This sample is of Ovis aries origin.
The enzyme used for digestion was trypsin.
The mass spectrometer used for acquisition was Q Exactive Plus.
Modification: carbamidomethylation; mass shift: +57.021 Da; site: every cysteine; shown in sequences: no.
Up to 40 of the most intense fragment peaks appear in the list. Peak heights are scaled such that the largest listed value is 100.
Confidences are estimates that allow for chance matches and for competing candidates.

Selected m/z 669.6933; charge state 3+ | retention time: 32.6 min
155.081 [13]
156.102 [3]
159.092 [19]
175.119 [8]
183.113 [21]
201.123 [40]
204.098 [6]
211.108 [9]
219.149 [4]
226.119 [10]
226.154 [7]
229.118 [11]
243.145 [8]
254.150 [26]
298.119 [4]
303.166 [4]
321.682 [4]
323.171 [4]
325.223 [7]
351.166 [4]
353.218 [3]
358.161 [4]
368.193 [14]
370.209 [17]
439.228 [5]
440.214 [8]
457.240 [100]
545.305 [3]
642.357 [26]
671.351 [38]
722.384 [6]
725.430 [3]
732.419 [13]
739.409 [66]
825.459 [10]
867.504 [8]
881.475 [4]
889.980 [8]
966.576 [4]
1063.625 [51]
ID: EVEWGTNKPVKPPLQER
Estimated confidence: 99%
Competing matches: nothing close
Calculated monoisotopic mass: 2006.0585 Da
Mass error: -0.2 ppm
Share of listed intensity explained: 55%
Measured neutral mass: 2006.058 Da
Order not shown by the fragments: E1-V2, G5-K8, L14-E16
Matched peaks: 159.092 [imm(W)], 175.119 [y1], 201.123 [a2], 211.108 [b2-H2O], 226.154 [internal KP], 229.118 [b2], 243.145 [internal NK], 321.682 [y5 2+], 325.223 [internal KPV], 358.161 [b3], 370.209 [y6 2+], 545.305 [y4], 642.357 [y5], 722.384 [y6-NH3], 732.419 [y13 2+], 739.409 [y6], 825.459 [y14 2+], 867.504 [y7], 881.475 [y15-NH3 2+], 889.980 [y15 2+], 966.576 [y8], 1063.625 [y9]